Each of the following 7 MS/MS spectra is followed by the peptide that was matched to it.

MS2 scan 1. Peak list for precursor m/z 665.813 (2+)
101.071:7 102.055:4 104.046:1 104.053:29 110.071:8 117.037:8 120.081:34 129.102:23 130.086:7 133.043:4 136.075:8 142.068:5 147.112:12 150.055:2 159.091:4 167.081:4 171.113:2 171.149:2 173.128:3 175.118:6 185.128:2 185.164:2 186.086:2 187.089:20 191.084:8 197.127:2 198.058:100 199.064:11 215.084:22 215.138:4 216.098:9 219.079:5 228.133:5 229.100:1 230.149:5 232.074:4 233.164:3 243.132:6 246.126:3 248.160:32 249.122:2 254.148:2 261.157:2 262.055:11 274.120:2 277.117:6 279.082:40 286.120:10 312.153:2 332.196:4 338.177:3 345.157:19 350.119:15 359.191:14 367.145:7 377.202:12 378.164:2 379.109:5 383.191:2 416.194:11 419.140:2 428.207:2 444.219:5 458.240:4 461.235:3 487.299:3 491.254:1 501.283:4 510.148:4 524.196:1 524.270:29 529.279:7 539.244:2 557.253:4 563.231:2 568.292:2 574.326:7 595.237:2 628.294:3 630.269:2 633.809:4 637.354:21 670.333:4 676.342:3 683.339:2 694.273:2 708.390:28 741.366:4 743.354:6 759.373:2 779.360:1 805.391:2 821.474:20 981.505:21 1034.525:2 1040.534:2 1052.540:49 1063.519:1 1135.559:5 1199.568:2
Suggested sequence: MM[Oxidation]AC[Carbamidomethyl]LALFETK
Chance of being right: 0.90
Competing matches: M[Oxidation]MAC[Carbamidomethyl]LALFETK, 0.10
Localization is not certain.
PTMs: oxidation on M2 and carbamidomethylation on C4 | Cleavages seen: 10 of 10 | Stretches of unproven order: none
Assignments (best match): 147.112 y1 +K | 248.160 y2 +T | 377.202 y3 +E | 524.270 y4 +F | 637.354 y5 +L | 708.390 y6 +A | 821.474 y7 +L | 981.505 y8 +C[Carbamidomethyl] | 491.254 y8++ | 1052.540 y9 +A | 1199.568 y10 +M[Oxidation] | 279.082 b2 +MM[Oxidation] | 350.119 b3 +A | 510.148 b4 +C[Carbamidomethyl] | 694.273 b6 +LA | 129.102 y1-H2O | 130.086 y1-NH3 | 230.149 y2-H2O | 359.191 y3-H2O | 1034.525 y9-H2O | 215.084 b2-CH4SO | 286.120 b3-CH4SO | 630.269 b6-CH4SO | 743.354 b7-CH4SO | 633.809 prec-CH4SO++ | 185.128 internal-LA | 191.084 internal-M[Oxidation]A-CO | 219.079 internal-M[Oxidation]A | 232.074 internal-AC[Carbamidomethyl] | 233.164 internal-LF-CO | 246.126 internal-C[Carbamidomethyl]L-CO | 249.122 internal-FE-CO | 261.157 internal-LF | 274.120 internal-C[Carbamidomethyl]L | 277.117 internal-FE | 332.196 internal-ALF | 345.157 internal-AC[Carbamidomethyl]L | 378.164 internal-FET | 379.109 internal-M[Oxidation]AC[Carbamidomethyl] | 416.194 internal-AC[Carbamidomethyl]LA | 458.240 internal-C[Carbamidomethyl]LAL | 461.235 internal-ALFE | 102.055 immonium E | 104.053 immonium M | 120.081 immonium F | 133.043 immonium C(cam)

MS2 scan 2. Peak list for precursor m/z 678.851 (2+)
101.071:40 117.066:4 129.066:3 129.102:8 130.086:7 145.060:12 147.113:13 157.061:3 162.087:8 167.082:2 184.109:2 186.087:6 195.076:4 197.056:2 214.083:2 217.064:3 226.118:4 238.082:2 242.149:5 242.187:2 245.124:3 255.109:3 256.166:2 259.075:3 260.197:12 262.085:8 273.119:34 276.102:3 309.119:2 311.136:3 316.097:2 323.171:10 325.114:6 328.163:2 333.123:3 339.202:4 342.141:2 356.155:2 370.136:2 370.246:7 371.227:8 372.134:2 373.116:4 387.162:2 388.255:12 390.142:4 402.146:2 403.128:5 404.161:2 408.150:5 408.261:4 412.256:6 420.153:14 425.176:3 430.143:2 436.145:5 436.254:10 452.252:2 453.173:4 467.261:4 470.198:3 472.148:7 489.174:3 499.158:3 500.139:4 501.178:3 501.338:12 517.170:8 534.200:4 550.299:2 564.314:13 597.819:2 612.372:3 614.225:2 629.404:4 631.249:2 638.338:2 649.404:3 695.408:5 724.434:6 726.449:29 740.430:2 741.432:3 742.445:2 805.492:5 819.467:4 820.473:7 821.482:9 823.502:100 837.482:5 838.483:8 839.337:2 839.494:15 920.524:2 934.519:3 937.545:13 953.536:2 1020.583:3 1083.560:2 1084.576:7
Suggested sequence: SGQM[Oxidation]NPPQIQLK
Chance of being right: 0.99
PTMs: oxidation on M4 | Cleavages seen: 9 of 11 | Stretches of unproven order: S1-G2, P7-Q8
Assignments: 147.113 y1 +K | 260.197 y2 +L | 388.255 y3 +Q | 501.338 y4 +I | 726.449 y6 +PQ | 823.502 y7 +P | 412.256 y7++ | 937.545 y8 +N | 1084.576 y9 +M[Oxidation] | 145.060 b2 +SG | 273.119 b3 +Q | 420.153 b4 +M[Oxidation] | 534.200 b5 +N | 631.249 b6 +P | 129.102 y1-H2O | 130.086 y1-NH3 | 242.187 y2-H2O | 370.246 y3-H2O | 371.227 y3-NH3 | 612.372 y5-NH3 | 920.524 y8-NH3 | 1020.583 y9-CH4SO | 255.109 b3-H2O | 356.155 b4-CH4SO | 402.146 b4-H2O | 403.128 b4-NH3 | 470.198 b5-CH4SO | 517.170 b5-NH3 | 614.225 b6-NH3 | 839.337 b8-NH3 | 117.066 a2 | 245.124 a3 | 186.087 internal-GQ | 226.118 internal-PQ | 242.149 internal-QI | 262.085 internal-M[Oxidation]N | 276.102 internal-QM[Oxidation] | 323.171 internal-PPQ | 333.123 internal-GQM[Oxidation] | 339.202 internal-PQI | 390.142 internal-QM[Oxidation]N | 436.254 internal-PPQI | 467.261 internal-PQIQ | 564.314 internal-PPQIQ | 101.071 immonium Q

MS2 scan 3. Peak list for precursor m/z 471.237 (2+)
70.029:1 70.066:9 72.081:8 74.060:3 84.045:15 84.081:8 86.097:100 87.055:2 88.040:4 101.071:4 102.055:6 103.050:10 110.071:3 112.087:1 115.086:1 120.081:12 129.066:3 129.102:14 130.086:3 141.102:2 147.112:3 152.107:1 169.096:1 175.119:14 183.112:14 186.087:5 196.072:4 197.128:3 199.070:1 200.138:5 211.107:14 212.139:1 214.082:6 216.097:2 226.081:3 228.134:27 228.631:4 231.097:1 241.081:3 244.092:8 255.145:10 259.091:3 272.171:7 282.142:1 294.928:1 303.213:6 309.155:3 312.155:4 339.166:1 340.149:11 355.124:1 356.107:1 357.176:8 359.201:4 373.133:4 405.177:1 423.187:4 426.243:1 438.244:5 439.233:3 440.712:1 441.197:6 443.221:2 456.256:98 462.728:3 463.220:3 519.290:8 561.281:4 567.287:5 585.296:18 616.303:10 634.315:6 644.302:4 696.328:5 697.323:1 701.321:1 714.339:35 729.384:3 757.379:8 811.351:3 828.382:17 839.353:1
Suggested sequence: LNQ[Deamidated]EPSPR
Chance of being right: 0.99
PTMs: deamidation on Q3 | Cleavages seen: 7 of 7 | Stretches of unproven order: none
Assignments: 175.119 y1 +R | 272.171 y2 +P | 359.201 y3 +S | 456.256 y4 +P | 228.631 y4++ | 585.296 y5 +E | 714.339 y6 +Q[Deamidated] | 828.382 y7 +N | 228.134 b2 +LN | 357.176 b3 +Q[Deamidated] | 255.145 y2-NH3 | 438.244 y4-H2O | 439.233 y4-NH3 | 567.287 y5-H2O | 696.328 y6-H2O | 811.351 y7-NH3 | 211.107 b2-NH3 | 339.166 b3-H2O | 340.149 b3-NH3 | 200.138 a2 | 462.728 prec-NH3++ | 216.097 internal-NQ[Deamidated]-CO | 231.097 internal-Q[Deamidated]E-CO | 241.081 internal-Q[Deamidated]E-H2O | 244.092 internal-NQ[Deamidated] | 259.091 internal-Q[Deamidated]E | 282.142 internal-PSP | 355.124 internal-NQ[Deamidated]E-H2O | 373.133 internal-NQ[Deamidated]E | 70.066 immonium P | 84.045 immonium E-H2O | 86.097 immonium L/I | 87.055 immonium N | 102.055 immonium E | 112.087 immonium R-NH3 | 697.323 y6-H2O 13C

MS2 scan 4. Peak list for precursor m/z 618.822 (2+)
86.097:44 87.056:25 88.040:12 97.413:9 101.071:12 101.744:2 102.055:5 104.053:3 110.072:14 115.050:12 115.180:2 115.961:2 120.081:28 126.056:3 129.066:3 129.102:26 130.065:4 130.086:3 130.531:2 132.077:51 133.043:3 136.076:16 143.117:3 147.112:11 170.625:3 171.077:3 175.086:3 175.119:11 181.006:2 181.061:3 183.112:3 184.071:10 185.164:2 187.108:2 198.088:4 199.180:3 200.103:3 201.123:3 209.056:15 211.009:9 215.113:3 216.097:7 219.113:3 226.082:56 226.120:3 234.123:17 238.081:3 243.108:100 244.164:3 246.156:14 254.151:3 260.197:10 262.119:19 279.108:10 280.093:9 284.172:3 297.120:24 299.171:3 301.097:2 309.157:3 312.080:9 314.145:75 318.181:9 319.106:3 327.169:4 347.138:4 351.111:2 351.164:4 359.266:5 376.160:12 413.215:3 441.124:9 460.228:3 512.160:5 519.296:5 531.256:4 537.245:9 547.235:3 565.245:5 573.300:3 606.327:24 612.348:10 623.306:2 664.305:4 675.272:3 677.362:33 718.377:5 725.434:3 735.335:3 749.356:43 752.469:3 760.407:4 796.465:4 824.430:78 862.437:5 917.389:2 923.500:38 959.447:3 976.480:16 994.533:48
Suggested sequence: NQAVFASC[Carbamidomethyl]VLK
Chance of being right: 0.99
PTMs: carbamidomethylation on C8 | Cleavages seen: 9 of 10 | From protein: ATP-dependent RNA helicase DDX1 (ddx1, Q5XH91) | Protein positions: 224-234 | Stretches of unproven order: N1-Q2
Assignments: 147.112 y1 +K | 260.197 y2 +L | 359.266 y3 +V | 519.296 y4 +C[Carbamidomethyl] | 606.327 y5 +S | 677.362 y6 +A | 824.430 y7 +F | 923.500 y8 +V | 994.533 y9 +A | 243.108 b2 +NQ | 314.145 b3 +A | 413.215 b4 +V | 129.102 y1-H2O | 130.086 y1-NH3 | 226.082 b2-NH3 | 297.120 b3-NH3 | 959.447 b9-H2O | 87.056 a1 | 215.113 a2 | 200.103 internal-QA | 219.113 internal-FA | 299.171 internal-QAV | 301.097 internal-ASC[Carbamidomethyl]-H2O | 318.181 internal-AVF | 319.106 internal-ASC[Carbamidomethyl] | 347.138 internal-SC[Carbamidomethyl]V | 460.228 internal-SC[Carbamidomethyl]VL | 86.097 immonium L/I | 101.071 immonium Q | 120.081 immonium F | 133.043 immonium C(cam)

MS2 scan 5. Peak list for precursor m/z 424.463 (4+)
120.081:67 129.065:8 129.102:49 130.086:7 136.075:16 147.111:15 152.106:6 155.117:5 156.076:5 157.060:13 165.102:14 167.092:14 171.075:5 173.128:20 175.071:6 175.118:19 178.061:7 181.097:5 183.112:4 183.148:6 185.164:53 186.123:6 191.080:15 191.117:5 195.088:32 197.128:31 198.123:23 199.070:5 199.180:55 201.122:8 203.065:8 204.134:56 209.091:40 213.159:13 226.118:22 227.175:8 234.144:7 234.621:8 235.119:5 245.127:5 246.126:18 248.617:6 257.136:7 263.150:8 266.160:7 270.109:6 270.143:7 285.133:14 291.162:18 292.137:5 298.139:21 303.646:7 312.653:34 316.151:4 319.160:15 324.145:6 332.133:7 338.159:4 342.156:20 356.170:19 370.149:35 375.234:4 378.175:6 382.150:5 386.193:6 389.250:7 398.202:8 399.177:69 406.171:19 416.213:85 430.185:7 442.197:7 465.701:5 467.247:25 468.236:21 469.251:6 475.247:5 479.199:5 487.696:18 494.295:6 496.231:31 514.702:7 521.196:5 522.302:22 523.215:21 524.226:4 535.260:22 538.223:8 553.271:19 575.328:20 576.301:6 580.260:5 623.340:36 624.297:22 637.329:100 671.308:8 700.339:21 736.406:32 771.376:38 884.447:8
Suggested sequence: GHFGPIN[Deamidated]SLAFHPDGK
Chance of being right: 0.99
PTMs: deamidation on N7 | Cleavages seen: 11 of 15 | From protein: Eukaryotic translation initiation factor 3 subunit I (eif3i, Q5EBE8) | Protein positions: 283-298 | Stretches of unproven order: G1-H2, I6-L9
Assignments: 147.111 y1 +K | 204.134 y2 +G | 319.160 y3 +D | 416.213 y4 +P | 553.271 y5 +H | 700.339 y6 +F | 771.376 y7 +A | 386.193 y7++ | 195.088 b2 +GH | 342.156 b3 +F | 399.177 b4 +G | 496.231 b5 +P | 248.617 b5++ | 129.102 y1-H2O | 130.086 y1-NH3 | 186.123 y2-H2O | 398.202 y4-H2O | 535.260 y5-H2O | 324.145 b3-H2O | 167.092 a2 | 468.236 a5 | 270.109 internal-PDG | 298.139 internal-IN[Deamidated]S-H2O | 316.151 internal-IN[Deamidated]S | 356.170 internal-AFH | 469.251 internal-LAFH | 120.081 immonium F

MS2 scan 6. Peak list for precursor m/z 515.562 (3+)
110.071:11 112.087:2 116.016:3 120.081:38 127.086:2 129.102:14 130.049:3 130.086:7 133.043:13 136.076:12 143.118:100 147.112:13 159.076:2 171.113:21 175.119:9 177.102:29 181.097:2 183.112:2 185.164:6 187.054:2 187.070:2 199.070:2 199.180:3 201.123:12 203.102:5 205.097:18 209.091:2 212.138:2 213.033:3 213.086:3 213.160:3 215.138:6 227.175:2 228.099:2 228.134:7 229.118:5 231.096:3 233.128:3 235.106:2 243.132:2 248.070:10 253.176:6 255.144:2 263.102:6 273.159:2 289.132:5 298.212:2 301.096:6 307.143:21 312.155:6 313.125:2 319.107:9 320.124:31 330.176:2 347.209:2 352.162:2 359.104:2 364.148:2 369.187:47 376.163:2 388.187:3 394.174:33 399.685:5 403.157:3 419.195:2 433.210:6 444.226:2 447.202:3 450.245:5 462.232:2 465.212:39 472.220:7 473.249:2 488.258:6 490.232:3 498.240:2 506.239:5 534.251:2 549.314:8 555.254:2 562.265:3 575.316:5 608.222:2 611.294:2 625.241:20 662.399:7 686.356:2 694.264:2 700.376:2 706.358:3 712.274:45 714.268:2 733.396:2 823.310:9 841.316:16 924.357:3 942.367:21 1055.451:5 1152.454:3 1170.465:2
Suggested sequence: GIGFDLTESC[Carbamidomethyl]ASC[Carbamidomethyl]K
Chance of being right: 0.99
PTMs: carbamidomethylation on C10 and carbamidomethylation on C13 | Cleavages seen: 12 of 13 | Stretches of unproven order: G1-I2
Assignments: 147.112 y1 +K | 307.143 y2 +C[Carbamidomethyl] | 394.174 y3 +S | 465.212 y4 +A | 625.241 y5 +C[Carbamidomethyl] | 313.125 y5++ | 712.274 y6 +S | 841.316 y7 +E | 942.367 y8 +T | 1055.451 y9 +L | 1170.465 y10 +D | 171.113 b2 +GI | 228.134 b3 +G | 490.232 b5 +FD | 129.102 y1-H2O | 130.086 y1-NH3 | 289.132 y2-H2O | 376.163 y3-H2O | 447.202 y4-H2O | 608.222 y5-NH3 | 694.264 y6-H2O | 823.310 y7-H2O | 924.357 y8-H2O | 1152.454 y10-H2O | 472.220 b5-H2O | 686.356 b7-H2O | 143.118 a2 | 462.232 a5 | 159.076 internal-AS | 177.102 internal-GF-CO | 201.123 internal-DL-CO | 203.102 internal-TE-CO | 205.097 internal-GF | 213.086 internal-TE-H2O | 215.138 internal-LT | 229.118 internal-DL | 231.096 internal-TE | 235.106 internal-FD-CO | 248.070 internal-SC[Carbamidomethyl] | 263.102 internal-FD | 301.096 internal-SC[Carbamidomethyl]A-H2O | 319.107 internal-SC[Carbamidomethyl]A | 320.124 internal-GFD | 433.210 internal-IGFD | 120.081 immonium F | 133.043 immonium C(cam)

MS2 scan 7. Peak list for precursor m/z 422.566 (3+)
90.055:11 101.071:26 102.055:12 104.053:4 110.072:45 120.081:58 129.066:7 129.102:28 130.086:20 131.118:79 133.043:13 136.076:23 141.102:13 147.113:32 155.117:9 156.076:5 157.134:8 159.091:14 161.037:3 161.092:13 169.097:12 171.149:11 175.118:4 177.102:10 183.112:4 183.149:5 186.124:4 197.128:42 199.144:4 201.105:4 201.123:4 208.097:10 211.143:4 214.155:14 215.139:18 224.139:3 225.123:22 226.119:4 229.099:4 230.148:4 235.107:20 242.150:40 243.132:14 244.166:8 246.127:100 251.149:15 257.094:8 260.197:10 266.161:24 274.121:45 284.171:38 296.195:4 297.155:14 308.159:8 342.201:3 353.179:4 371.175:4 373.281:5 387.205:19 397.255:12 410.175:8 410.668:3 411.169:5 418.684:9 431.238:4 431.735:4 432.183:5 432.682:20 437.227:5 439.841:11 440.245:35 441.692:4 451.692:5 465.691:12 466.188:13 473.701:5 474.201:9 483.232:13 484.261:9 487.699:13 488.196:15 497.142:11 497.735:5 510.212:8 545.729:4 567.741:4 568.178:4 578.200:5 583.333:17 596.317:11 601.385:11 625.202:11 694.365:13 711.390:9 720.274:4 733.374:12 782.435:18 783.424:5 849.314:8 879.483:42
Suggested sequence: LC[Carbamidomethyl]LPAQWIHK
Chance of being right: 0.99
PTMs: carbamidomethylation on C2 | Cleavages seen: 8 of 9 | Stretches of unproven order: L1-C2
Assignments: 147.113 y1 +K | 284.171 y2 +H | 397.255 y3 +I | 583.333 y4 +W | 711.390 y5 +Q | 782.435 y6 +A | 879.483 y7 +P | 440.245 y7++ | 274.121 b2 +LC[Carbamidomethyl] | 387.205 b3 +L | 484.261 b4 +P | 129.102 y1-H2O | 130.086 y1-NH3 | 266.161 y2-H2O | 694.365 y5-NH3 | 431.735 y7-NH3++ | 246.127 a2 | 297.155 internal-PAQ | 371.175 internal-C[Carbamidomethyl]LP | 437.227 internal-WIH | 483.232 internal-PAQW | 596.317 internal-PAQWI | 733.374 internal-PAQWIH | 101.071 immonium Q | 110.072 immonium H | 133.043 immonium C(cam) | 159.091 immonium W

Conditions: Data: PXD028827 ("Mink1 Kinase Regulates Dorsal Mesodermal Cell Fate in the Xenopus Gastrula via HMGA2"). Species: Xenopus tropicalis. Acquisition instrument: LTQ Orbitrap Elite.